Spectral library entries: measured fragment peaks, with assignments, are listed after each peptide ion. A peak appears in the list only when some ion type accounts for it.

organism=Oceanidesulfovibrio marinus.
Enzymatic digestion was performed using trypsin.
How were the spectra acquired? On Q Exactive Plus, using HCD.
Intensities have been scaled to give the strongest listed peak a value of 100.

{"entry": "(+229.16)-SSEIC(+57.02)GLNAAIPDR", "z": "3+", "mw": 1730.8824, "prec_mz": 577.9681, "mass": [102.055, 133.043, 158.092, 175.119, 230.170, 370.171, 387.198, 500.282, 533.276, 571.319, 642.357, 646.360, 756.399, 806.390, 863.411, 976.495], "rel_int": [17, 37, 18, 100, 54, 24, 81, 39, 76, 64, 38, 47, 58, 21, 74, 13], "annotation": ["immonium E", "immonium C(cam)", "y1-NH3", "y1", "cleaved tag", "y3-NH3", "y3", "y4", "b3", "y5", "y6", "b4", "y7", "b5", "b6", "b7"]}
Chance of being right: 99%

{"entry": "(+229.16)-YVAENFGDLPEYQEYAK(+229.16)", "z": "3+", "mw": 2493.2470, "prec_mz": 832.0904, "mass": [120.081, 136.075, 199.107, 227.102, 230.170, 258.108, 292.129, 320.124, 376.275, 390.165, 393.232, 421.170, 425.237, 447.312, 492.300, 518.223, 563.338, 610.375, 628.820, 647.265, 692.380, 739.417, 806.423, 850.452, 867.476, 953.490, 1030.537, 1125.539, 1238.623, 1256.634], "rel_int": [52, 36, 21, 77, 59, 9, 15, 13, 100, 20, 11, 13, 6, 76, 20, 21, 22, 71, 29, 14, 25, 52, 47, 10, 26, 9, 18, 90, 48, 39], "annotation": ["immonium F", "immonium Y", "internal PE-CO", "internal PE", "cleaved tag", "internal QE", "internal YQ", "internal FGD", "y1", "internal PEY", "b1", "internal EYQ", "y5-H2O^2", "y2", "b2", "internal PEYQ", "b3", "y3", "y8^2", "internal PEYQE", "b4", "y4", "b5", "y5-NH3", "y5", "b6", "y6", "b8", "b9", "y8"]}
Chance of being right: 99%

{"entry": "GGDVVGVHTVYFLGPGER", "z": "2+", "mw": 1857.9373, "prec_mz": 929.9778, "mass": [110.072, 175.119, 199.144, 230.077, 237.135, 239.114, 284.123, 294.155, 301.150, 329.145, 395.204, 400.218, 428.213, 441.208, 457.241, 458.235, 467.224, 485.235, 498.231, 515.256, 556.307, 584.302, 628.340, 629.320, 638.326, 693.364, 707.368, 716.373, 721.362, 765.906, 775.409, 804.400, 815.444, 815.943, 822.408, 903.468, 920.969, 921.475, 938.472, 1037.540, 1084.541, 1138.589, 1231.620, 1275.647, 1374.711, 1431.736, 1530.807], "rel_int": [37, 34, 7, 52, 8, 20, 13, 13, 70, 74, 7, 16, 13, 10, 16, 21, 18, 39, 13, 52, 12, 17, 21, 30, 26, 14, 10, 13, 24, 17, 27, 10, 8, 11, 18, 10, 23, 39, 61, 41, 8, 80, 8, 100, 12, 49, 10], "annotation": ["immonium H", "y1", "internal VV", "b3", "internal VH", "internal HT", "internal PGE", "internal GVH", "a4", "b4", "internal GVHT", "a5", "b5", "y4-NH3", "a6", "y4", "b6-H2O", "b6", "y5-NH3", "y5", "a7", "b7", "y6", "y11-H2O^2", "y11^2", "a8", "y13-H2O^2", "y13^2", "b8", "y14^2", "y7", "b9-H2O", "y15^2", "y15^2 iso1", "b9", "b10-H2O", "precursor-H2O^2", "b10", "y8", "y9", "b11", "y10", "b12", "y11", "y12", "y13", "y14"]}
Chance of being right: 99%

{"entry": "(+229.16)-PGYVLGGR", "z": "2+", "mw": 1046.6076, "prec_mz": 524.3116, "mass": [112.087, 136.076, 158.092, 175.119, 215.113, 230.170, 272.135, 289.162, 385.219, 402.245, 501.313, 515.304, 519.313, 547.307, 618.380, 646.375, 664.379, 721.399, 759.463, 816.484], "rel_int": [13, 17, 23, 52, 10, 100, 20, 5, 4, 6, 7, 9, 4, 16, 5, 30, 4, 6, 17, 8], "annotation": ["immonium R-NH3", "immonium Y", "y1-NH3", "y1", "y2-NH3", "cleaved tag", "y3-NH3", "y3", "y4-NH3", "y4", "y5", "precursor-H2O^2", "a3", "b3", "a4", "b4", "y6", "y7", "b5", "b6"]}
Chance of being right: 99%